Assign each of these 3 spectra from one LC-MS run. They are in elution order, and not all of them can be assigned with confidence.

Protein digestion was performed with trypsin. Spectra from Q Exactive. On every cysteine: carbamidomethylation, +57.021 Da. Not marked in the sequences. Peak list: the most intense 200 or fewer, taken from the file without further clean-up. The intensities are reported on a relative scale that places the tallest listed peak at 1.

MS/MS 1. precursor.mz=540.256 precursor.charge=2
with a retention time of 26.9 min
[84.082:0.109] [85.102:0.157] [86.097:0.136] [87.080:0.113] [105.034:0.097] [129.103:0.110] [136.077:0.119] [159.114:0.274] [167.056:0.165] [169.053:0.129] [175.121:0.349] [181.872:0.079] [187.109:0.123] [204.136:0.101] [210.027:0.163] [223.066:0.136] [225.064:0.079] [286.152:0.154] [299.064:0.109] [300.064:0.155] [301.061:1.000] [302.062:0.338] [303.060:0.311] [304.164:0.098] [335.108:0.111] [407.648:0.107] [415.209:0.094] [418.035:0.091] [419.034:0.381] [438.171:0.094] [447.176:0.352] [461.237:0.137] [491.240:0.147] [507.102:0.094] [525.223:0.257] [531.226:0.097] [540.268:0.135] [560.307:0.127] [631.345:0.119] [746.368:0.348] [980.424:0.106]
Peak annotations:
  204.136 y2 +GK
  461.237 y5 +GAE
  560.307 y6 +V
  631.345 y7 +A
  746.368 y8 +D
  187.109 b2 +VS
  129.103 y1-H2O
  159.114 a2
  84.082 imm K-NH3
ID: VSM(ox)DAVGAEGK
Estimated probability: 0.99
Modifications: oxidation on M3 | Monoisotopic mass: 1078.4965 Da | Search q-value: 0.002

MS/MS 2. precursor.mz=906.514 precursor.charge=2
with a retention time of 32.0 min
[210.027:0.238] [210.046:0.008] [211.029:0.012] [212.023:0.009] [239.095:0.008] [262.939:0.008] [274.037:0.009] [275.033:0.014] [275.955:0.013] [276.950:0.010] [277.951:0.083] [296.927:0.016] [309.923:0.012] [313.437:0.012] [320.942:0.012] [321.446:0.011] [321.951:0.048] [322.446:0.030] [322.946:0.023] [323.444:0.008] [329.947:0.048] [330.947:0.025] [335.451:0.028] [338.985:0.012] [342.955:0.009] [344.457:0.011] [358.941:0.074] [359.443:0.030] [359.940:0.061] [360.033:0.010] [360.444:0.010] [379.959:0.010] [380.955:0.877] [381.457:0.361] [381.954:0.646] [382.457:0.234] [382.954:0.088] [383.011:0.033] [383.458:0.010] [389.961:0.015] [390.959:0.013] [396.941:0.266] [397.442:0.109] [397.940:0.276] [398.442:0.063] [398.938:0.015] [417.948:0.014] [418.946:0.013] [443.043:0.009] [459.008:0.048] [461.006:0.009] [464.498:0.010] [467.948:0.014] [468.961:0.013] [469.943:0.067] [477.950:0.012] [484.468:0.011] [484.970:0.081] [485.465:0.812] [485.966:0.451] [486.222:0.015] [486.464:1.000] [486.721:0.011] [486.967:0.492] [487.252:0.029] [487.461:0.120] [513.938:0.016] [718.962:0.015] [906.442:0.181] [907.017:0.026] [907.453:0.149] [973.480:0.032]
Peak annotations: none
ID: none found

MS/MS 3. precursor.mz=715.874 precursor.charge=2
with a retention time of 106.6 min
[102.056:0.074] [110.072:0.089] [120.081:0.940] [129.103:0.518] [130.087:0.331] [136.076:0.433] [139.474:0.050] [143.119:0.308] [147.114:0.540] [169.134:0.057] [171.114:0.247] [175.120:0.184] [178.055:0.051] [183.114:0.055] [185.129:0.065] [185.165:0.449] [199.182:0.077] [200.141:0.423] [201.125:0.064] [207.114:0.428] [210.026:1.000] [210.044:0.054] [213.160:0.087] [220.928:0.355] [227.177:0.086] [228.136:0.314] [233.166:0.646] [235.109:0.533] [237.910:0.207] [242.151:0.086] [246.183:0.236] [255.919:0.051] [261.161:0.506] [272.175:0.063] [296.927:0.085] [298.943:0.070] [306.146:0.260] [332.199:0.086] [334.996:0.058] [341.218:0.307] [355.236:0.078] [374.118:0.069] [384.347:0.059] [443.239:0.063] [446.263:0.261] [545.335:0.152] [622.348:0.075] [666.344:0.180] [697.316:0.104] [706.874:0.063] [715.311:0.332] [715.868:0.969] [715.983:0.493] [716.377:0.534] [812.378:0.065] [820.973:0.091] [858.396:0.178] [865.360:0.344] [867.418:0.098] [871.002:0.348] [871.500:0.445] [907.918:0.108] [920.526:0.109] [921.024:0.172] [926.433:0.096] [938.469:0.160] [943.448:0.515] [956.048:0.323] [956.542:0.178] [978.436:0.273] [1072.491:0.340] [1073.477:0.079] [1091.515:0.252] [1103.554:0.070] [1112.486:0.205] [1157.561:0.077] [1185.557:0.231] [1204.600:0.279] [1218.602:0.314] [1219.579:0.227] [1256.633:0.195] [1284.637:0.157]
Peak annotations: none
ID: no peptide assigned